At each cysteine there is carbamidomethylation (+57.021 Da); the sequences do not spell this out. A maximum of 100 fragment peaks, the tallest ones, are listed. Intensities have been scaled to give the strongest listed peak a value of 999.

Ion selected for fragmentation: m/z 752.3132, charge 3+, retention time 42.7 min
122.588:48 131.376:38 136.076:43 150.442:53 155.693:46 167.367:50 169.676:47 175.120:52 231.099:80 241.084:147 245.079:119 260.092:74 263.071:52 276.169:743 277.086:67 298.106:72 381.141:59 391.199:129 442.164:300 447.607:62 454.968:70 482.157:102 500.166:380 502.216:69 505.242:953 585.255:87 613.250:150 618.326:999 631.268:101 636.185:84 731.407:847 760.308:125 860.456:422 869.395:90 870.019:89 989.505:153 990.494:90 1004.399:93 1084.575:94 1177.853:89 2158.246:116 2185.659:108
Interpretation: EEGSDIEDEDM(+15.99)EELLNDTR
Posterior probability: 99%
Not ruled out: none
Mods: oxidation on M11; Calculated monoisotopic mass: 2253.9067 Da; Precursor mass error: +4.9 ppm; Share of listed intensity explained: 76%; Bond coverage: 11 of 18; Protein's organism: Homo sapiens; Residues the ladder does not order: E1-D5, D8-M11
Fragment assignments:
618.326: y5
505.242: y4
731.407: y6
276.169: y2
860.456: y7
500.166: b5-H2O
989.505: y8
613.250: b6-H2O
241.084: b2-H2O
391.199: y3
760.308: b7
245.079: internal-ED
631.268: b6
869.395: y14++
231.099: a2
260.092: internal-GSD
298.106: b3-H2O
277.086: internal-M(+15.99)E
175.120: y1
263.071: internal-DM(+15.99)

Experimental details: The sample was obtained from Homo sapiens. The enzyme used for digestion was trypsin. Fragmentation technique: HCD.